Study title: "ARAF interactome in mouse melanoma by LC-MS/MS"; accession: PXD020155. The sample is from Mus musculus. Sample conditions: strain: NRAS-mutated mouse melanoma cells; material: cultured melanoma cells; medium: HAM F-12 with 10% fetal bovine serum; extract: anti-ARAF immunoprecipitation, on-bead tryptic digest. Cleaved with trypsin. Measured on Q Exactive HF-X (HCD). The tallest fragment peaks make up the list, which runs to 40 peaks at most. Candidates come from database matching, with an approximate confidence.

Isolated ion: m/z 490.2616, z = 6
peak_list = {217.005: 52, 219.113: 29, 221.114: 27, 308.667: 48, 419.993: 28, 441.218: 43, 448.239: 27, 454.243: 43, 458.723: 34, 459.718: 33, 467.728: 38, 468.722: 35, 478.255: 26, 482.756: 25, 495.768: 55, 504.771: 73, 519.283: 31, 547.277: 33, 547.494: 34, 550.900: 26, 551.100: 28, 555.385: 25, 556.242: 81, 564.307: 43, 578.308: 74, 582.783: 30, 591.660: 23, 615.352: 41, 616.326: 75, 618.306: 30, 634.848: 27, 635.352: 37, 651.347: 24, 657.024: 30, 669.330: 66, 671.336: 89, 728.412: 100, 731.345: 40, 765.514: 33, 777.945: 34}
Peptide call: GEEELRHLEAALVKRPNPDILDHER
Certainty: probable
Molecular formula: C126H206N40O41; Calculated mass: 2935.5264 Da; Bond coverage: 6 of 24; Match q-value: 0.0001; Neutral mass: 2935.526 Da; Residues the ladder does not order: G1-E9, L12-I20, H23-R25
Fragment assignments: 441.218 [y3], 221.114 [y3^2], 556.242 [y4], 669.330 [y5], 591.660 [y15^3], 615.352 [y16^3], 547.277 [b9^2], 582.783 [b10^2], 618.306 [b11^2]